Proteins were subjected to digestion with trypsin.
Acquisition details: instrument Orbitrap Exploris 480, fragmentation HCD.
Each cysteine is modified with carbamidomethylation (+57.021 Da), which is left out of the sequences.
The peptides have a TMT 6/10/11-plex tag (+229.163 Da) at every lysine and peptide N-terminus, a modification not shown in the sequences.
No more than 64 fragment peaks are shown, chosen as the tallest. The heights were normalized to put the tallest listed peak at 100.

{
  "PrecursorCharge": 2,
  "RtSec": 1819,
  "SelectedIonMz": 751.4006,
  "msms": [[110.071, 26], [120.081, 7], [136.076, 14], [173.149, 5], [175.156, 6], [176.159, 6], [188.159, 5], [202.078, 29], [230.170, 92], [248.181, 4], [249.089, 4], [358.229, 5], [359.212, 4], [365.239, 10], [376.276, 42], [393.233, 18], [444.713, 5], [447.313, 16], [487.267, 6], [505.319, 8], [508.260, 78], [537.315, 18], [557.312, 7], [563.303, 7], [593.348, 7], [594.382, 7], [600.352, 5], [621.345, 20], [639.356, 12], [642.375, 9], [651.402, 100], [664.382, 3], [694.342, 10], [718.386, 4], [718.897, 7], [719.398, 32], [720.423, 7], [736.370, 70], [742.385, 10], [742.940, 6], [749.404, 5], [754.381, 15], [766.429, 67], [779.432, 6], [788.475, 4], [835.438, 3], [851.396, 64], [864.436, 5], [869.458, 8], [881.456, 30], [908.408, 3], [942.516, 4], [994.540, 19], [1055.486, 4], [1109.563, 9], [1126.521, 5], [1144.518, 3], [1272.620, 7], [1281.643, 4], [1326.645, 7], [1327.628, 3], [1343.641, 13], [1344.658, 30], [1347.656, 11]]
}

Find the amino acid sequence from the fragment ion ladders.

Precursor m/z 751.4006 at 2+ works out to 1500.787 Da neutral mass.

Series: y; read from: C-terminus; start: water plus a proton (19.018):
y1 376.276: +357.258 = K(+229.16)
y2 447.313: +71.037 = A
y3 594.382: +147.069 = F
y4 651.402: +57.020 = G
y5 766.429: +115.027 = a mass that would fit D
y6 881.456: +115.027 = a mass that would fit D
y7 994.540: +113.084 = L/I
y8 1109.563: +115.023 = D
Step from the last y ion to MH+: 392.23 = Y with the terminal +229.16

We read the b series from the N-terminus, starting from a proton (1.007):
b1 393.233: +392.226 = Y with the terminal +229.16
b2 508.260: +115.027 = D
b3 621.345: +113.085 = L/I
b4 736.370: +115.025 = a mass that would fit D
b5 851.396: +115.026 = a mass that would fit D
b7 1055.486: +204.090 = a gap that may be F + G (this step gives no order)
b8 1126.521: +71.035 = A
Delta mass, final b ion to full peptide (MH+ minus water): 357.26 = K(+229.16)

These singly charged ions give only part of the sequence: YDL{115.025}{115.026}GFAK. I and L are not distinguished.

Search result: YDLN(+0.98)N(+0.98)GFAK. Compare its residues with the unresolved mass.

N(+0.98) accounts for the 115.025 gap (calc. 115.027).
N(+0.98) accounts for the 115.026 gap (calc. 115.027).
Peptide mass: 1500.787 Da (calculated).

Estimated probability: 0.99
Peak assignments:
imm. F 120.08
imm. Y 136.08
tag ion 230.17
a1 365.24
y1 376.28
b1 393.23
y2 447.31
b2 508.26
a3 593.35
y3 594.38
b3 621.35
y4 651.40
b4 736.37
y5-NH3 749.40
y5 766.43
b5 851.40
y6-NH3 864.44
y6 881.46
y7 994.54
b7 1055.49
y8 1109.56
b8 1126.52